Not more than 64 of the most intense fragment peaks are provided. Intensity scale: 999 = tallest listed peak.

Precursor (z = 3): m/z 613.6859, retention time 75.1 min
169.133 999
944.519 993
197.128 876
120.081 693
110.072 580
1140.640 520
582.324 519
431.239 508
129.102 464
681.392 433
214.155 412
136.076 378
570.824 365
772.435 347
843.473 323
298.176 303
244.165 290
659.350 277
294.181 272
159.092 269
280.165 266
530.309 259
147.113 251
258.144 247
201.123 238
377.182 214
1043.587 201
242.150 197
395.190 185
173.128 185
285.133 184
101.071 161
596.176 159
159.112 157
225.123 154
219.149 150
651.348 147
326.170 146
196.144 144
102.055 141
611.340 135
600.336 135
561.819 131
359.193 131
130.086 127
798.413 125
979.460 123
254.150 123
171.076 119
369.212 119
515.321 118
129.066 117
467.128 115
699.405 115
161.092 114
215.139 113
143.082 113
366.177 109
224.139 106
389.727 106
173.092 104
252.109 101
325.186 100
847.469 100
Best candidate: QLTSLGVPVTALEVHFK
Match confidence: very high, 99%
Modifications: none
Elemental formula: C85H139N21O24
Calculated monoisotopic mass: 1838.0302 Da
Matched intensity: 80%
Bond coverage: 12 of 16
Source protein: LD37276p (CG5995, Q9I7H8)
Location: 48-64
Taxon: Drosophila melanogaster
Neutral mass: 1838.036 Da
Order taken from the database: Q1-L2, T3-G6
Annotation:
a1: 101.07
E immonium: 102.06
H immonium: 110.07
F immonium: 120.08
y1-H2O: 129.10
y1-NH3: 130.09
y1: 147.11
internal VP-CO: 169.13
internal TA: 173.09
internal SL-CO: 173.13
internal VP: 197.13
internal SL: 201.12
a2: 214.16
internal LT: 215.14
b2-H2O: 224.14
b2-NH3: 225.12
b2: 242.15
internal GVP: 254.15
internal SLG: 258.14
internal PVT-H2O: 280.17
internal HF: 285.13
y2: 294.18
internal PVT: 298.18
b3-H2O: 325.19
b3-NH3: 326.17
internal TSLG: 359.19
internal EVH: 366.18
internal PVTA: 369.21
y3: 431.24
y4: 530.31
y10-H2O^2: 561.82
y10^2: 570.82
b6-H2O: 582.32
b6: 600.34
internal PVTALE: 611.34
y5: 659.35
b7-H2O: 681.39
b7: 699.41
y6: 772.44
y7: 843.47
y8: 944.52
y9: 1043.59
y10: 1140.64

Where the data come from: The sample material stems from Drosophila melanogaster. Digestion: trypsin. Acquired on Q Exactive with HCD.